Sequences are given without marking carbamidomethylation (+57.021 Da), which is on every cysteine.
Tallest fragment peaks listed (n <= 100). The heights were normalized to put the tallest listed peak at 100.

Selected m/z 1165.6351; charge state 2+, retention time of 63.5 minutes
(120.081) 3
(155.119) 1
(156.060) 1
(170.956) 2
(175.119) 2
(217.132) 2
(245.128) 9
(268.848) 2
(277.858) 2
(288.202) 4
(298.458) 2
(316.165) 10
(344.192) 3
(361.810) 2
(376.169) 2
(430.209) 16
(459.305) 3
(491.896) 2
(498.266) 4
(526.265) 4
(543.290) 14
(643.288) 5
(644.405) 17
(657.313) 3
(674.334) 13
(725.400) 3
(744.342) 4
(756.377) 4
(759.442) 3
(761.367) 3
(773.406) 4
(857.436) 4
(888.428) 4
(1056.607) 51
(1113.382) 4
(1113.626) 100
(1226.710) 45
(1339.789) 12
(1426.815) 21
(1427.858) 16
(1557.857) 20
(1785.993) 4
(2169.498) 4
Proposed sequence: VMPFANLMSLLGPSIDSVAVLR
Confidence: 90%
Not ruled out: n/a
Modified residues: none
Elemental formula: C105H176N26O29S2
Calculated monoisotopic mass: 2329.2538 Da
Share of listed intensity explained: 82%
Bonds covered: 10 of 21
From protein: DNA-directed RNA polymerase III subunit RPC5 (POLR3E, Q9NVU0)
Location: 291-312
Organism: Homo sapiens
What each peak is:
- 175.119: y(1)
- 288.202: y(2)
- 644.405: y(6)
- 759.442: y(7)
- 1056.607: y(10)
- 1113.626: y(11)
- 1226.710: y(12)
- 1339.789: y(13)
- 1426.815: y(14)
- 1557.857: y(15)
- 773.406: b(7)
- 643.288: b(6)-NH3
- 756.377: b(7)-NH3
- 217.132: internal PF-CO
- 245.128: internal PF
- 316.165: internal PFA
- 376.169: internal MPF
- 430.209: internal PFAN
- 543.290: internal PFANL
- 674.334: internal PFANLM
- 120.081: F immonium

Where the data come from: The sample derives from Homo sapiens. Digested with trypsin. The fragmentation method was HCD.